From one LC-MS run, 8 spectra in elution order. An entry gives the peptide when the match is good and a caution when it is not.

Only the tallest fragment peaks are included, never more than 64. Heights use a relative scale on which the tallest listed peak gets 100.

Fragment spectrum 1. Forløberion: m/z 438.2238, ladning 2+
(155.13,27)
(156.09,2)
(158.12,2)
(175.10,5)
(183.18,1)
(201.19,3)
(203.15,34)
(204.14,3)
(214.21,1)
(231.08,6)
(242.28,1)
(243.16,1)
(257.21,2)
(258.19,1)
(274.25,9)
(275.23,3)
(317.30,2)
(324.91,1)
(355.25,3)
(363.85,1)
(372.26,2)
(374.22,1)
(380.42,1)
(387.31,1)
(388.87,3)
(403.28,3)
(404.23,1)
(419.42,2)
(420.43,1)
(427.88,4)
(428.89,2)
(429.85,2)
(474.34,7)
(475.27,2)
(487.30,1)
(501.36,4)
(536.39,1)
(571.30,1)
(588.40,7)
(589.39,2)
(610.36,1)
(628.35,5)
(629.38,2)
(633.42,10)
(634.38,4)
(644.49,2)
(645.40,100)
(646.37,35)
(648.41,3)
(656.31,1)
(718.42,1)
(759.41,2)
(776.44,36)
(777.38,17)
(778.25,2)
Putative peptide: VMGNAEVR - 99%
Mods: none; Theoretical neutral mass: 874.4331 Da
What each peak is:
y1	175.10
y2	274.25
y3	403.28
y4	474.34
y5	588.40
y6	645.40
y7	776.44
y7 2+	388.87
b2	231.08
y2-NH3	257.21
y6-NH3	628.35
a2	203.15
y3 iso1	404.23
y4 iso1	475.27
y5 iso1	589.39
y6-NH3 iso1	629.38
y6 iso1	646.37
y7 iso1	777.38

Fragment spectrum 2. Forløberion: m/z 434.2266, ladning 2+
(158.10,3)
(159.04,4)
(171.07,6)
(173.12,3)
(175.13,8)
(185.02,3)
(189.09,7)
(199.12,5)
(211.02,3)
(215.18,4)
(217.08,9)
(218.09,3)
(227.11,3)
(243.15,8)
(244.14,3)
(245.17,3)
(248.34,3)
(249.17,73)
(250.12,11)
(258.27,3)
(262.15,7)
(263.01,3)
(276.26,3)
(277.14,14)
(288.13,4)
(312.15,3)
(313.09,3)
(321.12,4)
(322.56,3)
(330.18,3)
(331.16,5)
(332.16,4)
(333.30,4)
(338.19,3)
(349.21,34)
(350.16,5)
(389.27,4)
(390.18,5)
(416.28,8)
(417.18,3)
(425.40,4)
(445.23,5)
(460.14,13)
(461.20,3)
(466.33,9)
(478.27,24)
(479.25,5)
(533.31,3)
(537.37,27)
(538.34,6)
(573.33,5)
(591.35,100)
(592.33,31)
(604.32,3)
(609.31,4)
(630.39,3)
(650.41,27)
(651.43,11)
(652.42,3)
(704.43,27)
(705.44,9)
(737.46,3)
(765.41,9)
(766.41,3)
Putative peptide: YIIESDK - 90%
Mods: none; Theoretical neutral mass: 866.4385 Da
What each peak is:
y2	262.15
y3	349.21
y4	478.27
y5	591.35
y6	704.43
b2	277.14
b3	390.18
y2-NH3	245.17
y3-H2O	331.16
y4-H2O	460.14
y5-H2O	573.33
a2	249.17
y3 iso1	350.16
y4 iso1	479.25
y5 iso1	592.33
y6 iso1	705.44

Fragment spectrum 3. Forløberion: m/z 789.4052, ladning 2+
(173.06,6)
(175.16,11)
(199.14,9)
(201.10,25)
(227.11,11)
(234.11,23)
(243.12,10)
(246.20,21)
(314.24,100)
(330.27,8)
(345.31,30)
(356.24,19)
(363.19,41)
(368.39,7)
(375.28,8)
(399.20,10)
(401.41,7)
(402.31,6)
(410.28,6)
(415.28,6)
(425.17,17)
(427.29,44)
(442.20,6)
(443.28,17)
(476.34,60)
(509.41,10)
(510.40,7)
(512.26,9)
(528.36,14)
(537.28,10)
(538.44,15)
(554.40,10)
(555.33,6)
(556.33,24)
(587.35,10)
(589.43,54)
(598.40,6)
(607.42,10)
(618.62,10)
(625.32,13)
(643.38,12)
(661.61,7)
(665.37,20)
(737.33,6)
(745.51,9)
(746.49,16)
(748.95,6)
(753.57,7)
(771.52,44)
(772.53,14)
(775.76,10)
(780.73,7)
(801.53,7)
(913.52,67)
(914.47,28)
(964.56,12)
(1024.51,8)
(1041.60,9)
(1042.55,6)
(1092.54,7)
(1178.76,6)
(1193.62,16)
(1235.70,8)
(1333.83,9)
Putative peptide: ALASGHQPNDLLDAR - 95%
Mods: none; Theoretical neutral mass: 1576.7958 Da
What each peak is:
y1	175.16
y2	246.20
y5	587.35
y8	913.52
y9	1041.60
y10	1178.76
y11	1235.70
y11 2+	618.62
b6	537.28
b7	665.37
y9-NH3	1024.51
a6	509.41
y8 iso1	914.47
y9 iso1	1042.55

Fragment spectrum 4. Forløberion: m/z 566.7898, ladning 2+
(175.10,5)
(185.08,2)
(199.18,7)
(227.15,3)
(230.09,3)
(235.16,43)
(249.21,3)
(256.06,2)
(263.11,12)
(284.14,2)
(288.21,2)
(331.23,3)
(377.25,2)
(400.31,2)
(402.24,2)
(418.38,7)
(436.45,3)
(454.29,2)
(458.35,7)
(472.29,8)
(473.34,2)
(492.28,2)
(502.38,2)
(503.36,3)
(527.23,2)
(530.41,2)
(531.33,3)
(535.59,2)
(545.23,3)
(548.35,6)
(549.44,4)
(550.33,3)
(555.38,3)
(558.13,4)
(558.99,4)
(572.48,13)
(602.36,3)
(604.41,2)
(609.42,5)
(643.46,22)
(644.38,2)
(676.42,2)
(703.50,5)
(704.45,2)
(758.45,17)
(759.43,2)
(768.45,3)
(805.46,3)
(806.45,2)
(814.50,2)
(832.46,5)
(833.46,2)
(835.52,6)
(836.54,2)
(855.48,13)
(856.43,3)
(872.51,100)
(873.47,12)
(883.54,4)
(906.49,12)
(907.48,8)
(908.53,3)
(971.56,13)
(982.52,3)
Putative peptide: no reliable match

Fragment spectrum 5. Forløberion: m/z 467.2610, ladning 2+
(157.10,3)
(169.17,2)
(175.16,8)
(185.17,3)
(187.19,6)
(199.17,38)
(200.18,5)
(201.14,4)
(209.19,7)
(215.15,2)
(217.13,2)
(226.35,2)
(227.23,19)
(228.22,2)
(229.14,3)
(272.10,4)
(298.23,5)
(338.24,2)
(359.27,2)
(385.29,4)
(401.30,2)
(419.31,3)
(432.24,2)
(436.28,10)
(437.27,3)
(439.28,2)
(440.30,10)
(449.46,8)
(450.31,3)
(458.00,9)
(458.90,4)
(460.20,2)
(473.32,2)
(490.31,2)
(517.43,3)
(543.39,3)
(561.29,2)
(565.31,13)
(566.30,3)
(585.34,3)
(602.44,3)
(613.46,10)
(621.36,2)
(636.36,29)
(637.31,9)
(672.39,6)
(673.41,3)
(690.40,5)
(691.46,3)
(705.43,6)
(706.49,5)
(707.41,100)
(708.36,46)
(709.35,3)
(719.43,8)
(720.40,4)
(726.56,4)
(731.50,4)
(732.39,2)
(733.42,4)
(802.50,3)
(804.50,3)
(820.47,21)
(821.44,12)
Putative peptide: LLAAEFNR - 95%
Mods: none; Theoretical neutral mass: 932.5080 Da
What each peak is:
y1	175.16
y3	436.28
y4	565.31
y5	636.36
y6	707.41
y7	820.47
b2	227.23
b3	298.23
y1-H2O	157.10
y6-NH3	690.40
y7-H2O	802.50
b2-H2O	209.19
a2	199.17
y3 iso1	437.27
y4 iso1	566.30
y5 iso1	637.31
y6 iso1	708.36
y7 iso1	821.44

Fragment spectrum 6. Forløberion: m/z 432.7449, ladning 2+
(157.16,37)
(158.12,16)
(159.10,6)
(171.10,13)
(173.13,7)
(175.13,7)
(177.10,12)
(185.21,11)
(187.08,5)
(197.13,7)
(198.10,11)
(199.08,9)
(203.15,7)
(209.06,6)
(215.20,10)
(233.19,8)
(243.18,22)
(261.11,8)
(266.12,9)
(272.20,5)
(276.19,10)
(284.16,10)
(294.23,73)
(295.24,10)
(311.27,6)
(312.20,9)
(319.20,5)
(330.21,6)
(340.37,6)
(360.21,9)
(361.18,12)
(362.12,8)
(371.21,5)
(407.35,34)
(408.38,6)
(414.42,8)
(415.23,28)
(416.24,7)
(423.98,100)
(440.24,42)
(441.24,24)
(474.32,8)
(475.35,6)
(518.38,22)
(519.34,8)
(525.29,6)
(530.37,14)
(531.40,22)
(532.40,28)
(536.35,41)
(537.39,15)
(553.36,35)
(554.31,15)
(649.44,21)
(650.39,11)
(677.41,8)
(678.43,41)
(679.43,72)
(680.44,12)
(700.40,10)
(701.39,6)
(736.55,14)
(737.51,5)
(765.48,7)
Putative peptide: QSLEIFK - 90%
Mods: none; Theoretical neutral mass: 863.4753 Da
What each peak is:
y2	294.23
y3	407.35
y4	536.35
y5	649.44
y6	736.55
y2-H2O	276.19
y4-H2O	518.38
b2-H2O	198.10
b3-H2O	311.27
b3-NH3	312.20
b4-H2O	440.24
b5-H2O	553.36
b6-H2O	700.40
p-H2O 2+	423.98
y3 iso1	408.38
y4 iso1	537.39
y5 iso1	650.39
y6 iso1	737.51

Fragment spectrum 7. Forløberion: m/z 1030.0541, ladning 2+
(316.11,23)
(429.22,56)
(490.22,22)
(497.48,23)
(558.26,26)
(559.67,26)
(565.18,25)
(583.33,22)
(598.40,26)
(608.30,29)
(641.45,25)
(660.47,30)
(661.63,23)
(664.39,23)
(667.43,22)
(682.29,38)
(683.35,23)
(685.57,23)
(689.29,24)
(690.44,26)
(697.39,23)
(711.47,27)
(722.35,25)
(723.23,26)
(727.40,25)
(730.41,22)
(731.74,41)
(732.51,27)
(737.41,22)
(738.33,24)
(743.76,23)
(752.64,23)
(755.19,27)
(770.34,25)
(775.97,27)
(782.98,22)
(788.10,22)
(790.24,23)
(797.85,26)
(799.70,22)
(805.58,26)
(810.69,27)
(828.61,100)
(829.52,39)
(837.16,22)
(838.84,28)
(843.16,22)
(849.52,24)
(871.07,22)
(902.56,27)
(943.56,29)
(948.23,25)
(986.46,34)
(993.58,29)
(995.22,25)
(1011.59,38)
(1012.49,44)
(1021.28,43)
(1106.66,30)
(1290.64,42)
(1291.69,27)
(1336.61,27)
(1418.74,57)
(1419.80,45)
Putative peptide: IDAELVGAALYDPATLAEVK - 70% / something unlisted - 30%
What each peak is:
y6	660.47
y7	731.74
y8	828.61
y9	943.56
y10	1106.66
y12	1290.64
y14	1418.74
b4	429.22
b6	641.45
p-H2O 2+	1021.28
y8 iso1	829.52
y12 iso1	1291.69
y14 iso1	1419.80

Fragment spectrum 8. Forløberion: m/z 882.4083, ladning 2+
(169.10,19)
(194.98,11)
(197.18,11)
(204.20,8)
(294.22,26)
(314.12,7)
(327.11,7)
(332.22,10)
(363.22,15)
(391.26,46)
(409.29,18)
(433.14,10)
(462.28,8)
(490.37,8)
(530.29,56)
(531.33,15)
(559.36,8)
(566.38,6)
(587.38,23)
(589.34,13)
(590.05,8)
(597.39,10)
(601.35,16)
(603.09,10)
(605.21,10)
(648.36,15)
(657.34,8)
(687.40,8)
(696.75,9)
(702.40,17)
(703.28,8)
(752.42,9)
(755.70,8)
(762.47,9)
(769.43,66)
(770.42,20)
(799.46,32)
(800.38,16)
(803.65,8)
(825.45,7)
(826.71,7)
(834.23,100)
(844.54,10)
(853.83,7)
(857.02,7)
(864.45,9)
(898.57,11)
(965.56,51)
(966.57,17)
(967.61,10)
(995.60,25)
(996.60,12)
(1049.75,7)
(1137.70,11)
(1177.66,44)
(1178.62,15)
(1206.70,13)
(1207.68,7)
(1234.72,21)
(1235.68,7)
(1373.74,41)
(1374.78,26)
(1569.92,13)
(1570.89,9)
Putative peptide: none found

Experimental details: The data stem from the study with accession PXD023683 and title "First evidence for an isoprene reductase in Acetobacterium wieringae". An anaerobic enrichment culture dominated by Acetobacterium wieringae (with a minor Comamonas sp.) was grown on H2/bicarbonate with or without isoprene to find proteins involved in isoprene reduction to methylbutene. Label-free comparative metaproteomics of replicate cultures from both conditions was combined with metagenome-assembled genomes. Recorded for this sample: organism: enrichment culture (Acetobacterium wieringae and Comamonas sp.); material: cells; medium: H2/bicarbonate minimal medium; treatment: no isoprene; time: 10 days. Enzyme: trypsin. The fragmentation method was HCD, and the measurements were made on Orbitrap Fusion Lumos. Fragments were measured at unit resolution, so match them within 0.5 m/z.